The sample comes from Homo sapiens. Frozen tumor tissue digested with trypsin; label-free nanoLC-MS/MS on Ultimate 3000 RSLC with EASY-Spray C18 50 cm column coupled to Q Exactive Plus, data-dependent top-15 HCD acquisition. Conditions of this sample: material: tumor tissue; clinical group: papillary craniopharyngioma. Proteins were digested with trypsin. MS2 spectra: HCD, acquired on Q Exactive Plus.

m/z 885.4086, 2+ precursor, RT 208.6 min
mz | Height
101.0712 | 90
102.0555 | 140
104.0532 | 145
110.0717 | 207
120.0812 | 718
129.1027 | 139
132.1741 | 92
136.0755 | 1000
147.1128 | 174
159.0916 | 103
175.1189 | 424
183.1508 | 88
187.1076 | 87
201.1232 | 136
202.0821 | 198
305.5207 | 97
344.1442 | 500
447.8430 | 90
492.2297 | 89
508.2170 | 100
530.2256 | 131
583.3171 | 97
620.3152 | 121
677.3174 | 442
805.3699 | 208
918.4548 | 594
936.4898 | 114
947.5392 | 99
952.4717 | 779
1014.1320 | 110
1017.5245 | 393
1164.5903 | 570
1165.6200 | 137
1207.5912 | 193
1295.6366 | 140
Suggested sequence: IDDMMFVLQGQWMR
Conf.: near certain
Not ruled out: none found
Chemical formula: C78H120N20O21S3 | Intensity explained: 52% | Backbone bonds with an ion: 9 of 13 | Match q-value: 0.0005 | Protein match: Cytochrome b-c1 complex subunit 1, mitochondrial (UQCRC1, P31930) | Organism: Homo sapiens | Neutral mass: 1768.803 Da | Stretches of unproven order: I1-D3, G10-Q11, W12-M13
Labelled peaks:
* 101.0712 = immonium Q
* 104.0532 = immonium M
* 120.0812 = immonium F
* 159.0916 = immonium W
* 175.1189 = y1
* 201.1232 = a2
* 344.1442 = b3
* 492.2297 = y3
* 677.3174 = y5
* 805.3699 = y6
* 918.4548 = y7
* 1017.5245 = y8
* 1164.5903 = y9
* 1295.6366 = y10